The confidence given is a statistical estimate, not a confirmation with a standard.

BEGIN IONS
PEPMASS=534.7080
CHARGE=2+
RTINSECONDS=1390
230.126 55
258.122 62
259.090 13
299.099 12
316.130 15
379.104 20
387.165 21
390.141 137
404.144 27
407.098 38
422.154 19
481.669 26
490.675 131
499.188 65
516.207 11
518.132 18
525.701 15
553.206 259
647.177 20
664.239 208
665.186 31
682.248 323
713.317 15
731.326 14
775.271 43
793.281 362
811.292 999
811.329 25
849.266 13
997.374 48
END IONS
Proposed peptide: AWEEYY[Phospho]K
Assignment confidence: 95%
Also possible: AWEEY[Phospho]YK [5%]
Mods: phosphorylation on Y6; Molecular formula: C48H62N9O17P; Monoisotopic mass: 1067.4001 Da; Precursor mass error: +1.2 ppm; Intensity explained: 94%; Cleavages seen: 5 of 6; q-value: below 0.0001
Fragment ions for the leading candidate: 230.13 (a2); 258.12 (b2); 259.09 (internal EE); 316.13 (internal WE); 379.10 (internal YY[Phospho]-CO); 387.17 (b3); 390.14 (y2); 404.14 (internal EEY-H2O); 407.10 (internal YY[Phospho]); 422.15 (internal EEY); 490.68 (y6-NH3++); 499.19 (y6++); 516.21 (b4); 525.70 (precursor-H2O++); 553.21 (y3); 664.24 (y4-H2O); 665.19 (internal EEYY[Phospho]); 682.25 (y4); 793.28 (y5-H2O); 811.29 (y5); 997.37 (y6)

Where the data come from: This sample is of Homo sapiens origin. Protease used: trypsin.